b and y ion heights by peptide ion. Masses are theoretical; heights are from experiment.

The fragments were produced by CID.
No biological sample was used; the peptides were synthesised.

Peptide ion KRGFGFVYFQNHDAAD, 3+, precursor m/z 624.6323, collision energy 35
205.082 4 y2
347.195 3 b6(2+)
391.146 1 y4
396.729 15 b7(2+)
459.191 4 y8(2+)
478.261 18 b8(2+)
489.293 1 b4
528.205 3 y5
540.723 8 y9(2+)
546.315 1 b5
551.795 13 b9(2+)
590.257 3 y10(2+)
615.825 9 b10(2+)
642.248 8 y6
672.846 3 b11(2+)
693.383 7 b6
741.375 7 b12(2+)
770.306 9 y7
792.452 15 b7
794.347 2 y14(2+)
798.889 14 b13(2+)
834.408 91 b14(2+)
869.926 100 b15(2+)
872.397 8 y15(2+)
917.375 15 y8
955.515 5 b8
1080.438 11 y9

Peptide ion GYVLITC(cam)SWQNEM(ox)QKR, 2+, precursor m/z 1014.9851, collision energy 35
320.160 25 b3
431.272 8 y3
433.245 25 b4
546.329 17 b5
578.308 17 y4
647.376 17 b6
707.350 17 y5
742.324 33 y11(2+)
798.867 33 y12(2+)
821.393 42 y6
855.409 33 y13(2+)
904.943 25 y14(2+)
949.452 42 y7
1135.531 33 y8
1208.577 8 b10
1222.563 50 y9
1382.594 58 y10
1451.662 8 b12
1483.642 100 y11
1596.726 25 y12
1854.851 8 b15

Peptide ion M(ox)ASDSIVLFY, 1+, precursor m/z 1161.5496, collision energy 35
421.139 5 b4
508.171 1 b5
541.302 1 y4
621.255 7 b6
720.323 26 b7
741.418 3 y6
833.407 43 b8
943.477 1 y8
980.476 100 b9